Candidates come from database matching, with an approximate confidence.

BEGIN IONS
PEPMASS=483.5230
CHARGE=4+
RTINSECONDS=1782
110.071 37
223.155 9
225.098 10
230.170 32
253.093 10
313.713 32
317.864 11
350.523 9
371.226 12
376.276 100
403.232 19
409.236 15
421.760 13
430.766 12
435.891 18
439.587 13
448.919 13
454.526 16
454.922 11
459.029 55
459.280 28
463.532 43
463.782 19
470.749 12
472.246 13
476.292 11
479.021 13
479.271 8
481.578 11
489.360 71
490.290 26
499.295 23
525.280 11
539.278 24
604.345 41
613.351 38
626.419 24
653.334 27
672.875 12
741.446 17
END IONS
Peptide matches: {"[TMT6plex]-S[Phospho]GK[TMT6plex]EHIDHIK[TMT6plex]": "99%"}
Chemical formula: C74[13C]12H143N19[15N]3O25P
Theoretical neutral mass: 1930.0646 Da
Mass error: -0.9 ppm
Backbone bonds with an ion: 6 of 9
From protein: Caveolae-associated protein 4 (Cavin4, A2AMM0)
Position in protein: 189-198
Fragment ions:
m/z 376.28: y1
m/z 489.36: y2
m/z 626.42: y3
m/z 313.71: y3++
m/z 741.45: y4
m/z 371.23: y4++
m/z 470.75: b4++
m/z 539.28: b5++
m/z 653.33: b7++
m/z 435.89: b7+++
m/z 481.58: b8+++
m/z 421.76: b4-H3PO4++
m/z 490.29: b5-H3PO4++
m/z 604.35: b7-H3PO4++
m/z 672.88: b8-H3PO4++
m/z 459.03: prec-H3PO4++++
m/z 479.02: prec-H2O++++
m/z 479.27: prec-NH3++++
m/z 225.10: int. DH-CO
m/z 253.09: int. DH
m/z 110.07: H immonium
m/z 230.17: cleaved tag
m/z 459.28: prec-H3PO4++++ isotope

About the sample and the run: Taxonomy: Mus musculus. Sample conditions: strain: C57BL/6J; material: quadriceps muscle; extract: TiO2 phosphopeptide enrichment (acetyl-lysine flow-through); sex: female; mixed groups: young, aged, aged + Corylin, pooled reference. The sample was digested using trypsin. The mass spectrometer was Orbitrap Fusion Lumos.